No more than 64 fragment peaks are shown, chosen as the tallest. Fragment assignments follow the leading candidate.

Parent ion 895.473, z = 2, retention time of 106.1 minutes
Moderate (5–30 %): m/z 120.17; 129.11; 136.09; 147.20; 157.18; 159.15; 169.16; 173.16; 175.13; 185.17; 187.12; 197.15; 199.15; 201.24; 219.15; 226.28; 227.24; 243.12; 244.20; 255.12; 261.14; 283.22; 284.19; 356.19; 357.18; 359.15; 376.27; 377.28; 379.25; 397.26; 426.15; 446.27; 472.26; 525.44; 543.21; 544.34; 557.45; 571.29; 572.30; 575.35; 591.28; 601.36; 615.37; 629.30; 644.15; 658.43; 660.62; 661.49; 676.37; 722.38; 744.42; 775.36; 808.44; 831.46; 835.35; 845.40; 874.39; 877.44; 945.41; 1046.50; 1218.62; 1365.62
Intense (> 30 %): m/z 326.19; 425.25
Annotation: 147.20 (y1 +K); 446.27 (y3 +WL); 575.35 (y4 +E); 676.37 (y5 +T); 775.36 (y6 +V); 874.39 (y7 +V); 945.41 (y8 +A); 1046.50 (y9 +T); 1218.62 (y11 +GD); 1365.62 (y12 +F); 255.12 (b2 +[+26.0157]-ID); 326.19 (b3 +A); 425.25 (b4 +V); 572.30 (b5 +F); 629.30 (b6 +G); 744.42 (b7 +D); 845.40 (b8 +T); 129.11 (y1-H2O); 243.12 (y2-NH3); 658.43 (y5-H2O); 227.24 (a2); 397.26 (a4); 601.36 (a6); 120.17 (immonium F); 159.15 (immonium W); 426.15 (b4 M+1)
Putative peptide: [+26.0157]-IDAVFGDTAVVTEWLK
Match confidence: 90%
Modified residues: an acetaldehyde adduct on the N-terminus
Theoretical neutral mass: 1788.9298 Da
Intensity explained: 55%
Bonds covered: 13 of 15
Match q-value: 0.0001
Order taken from the database: I1-D2, W14-L15

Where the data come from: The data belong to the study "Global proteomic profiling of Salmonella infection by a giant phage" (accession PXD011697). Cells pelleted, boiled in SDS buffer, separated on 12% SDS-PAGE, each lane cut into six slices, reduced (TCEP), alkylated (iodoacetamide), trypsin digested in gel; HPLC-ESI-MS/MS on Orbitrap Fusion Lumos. Protein digestion was performed with trypsin. Measured on Orbitrap Fusion Lumos. Fragment masses are of low resolution, good to about 0.5 m/z.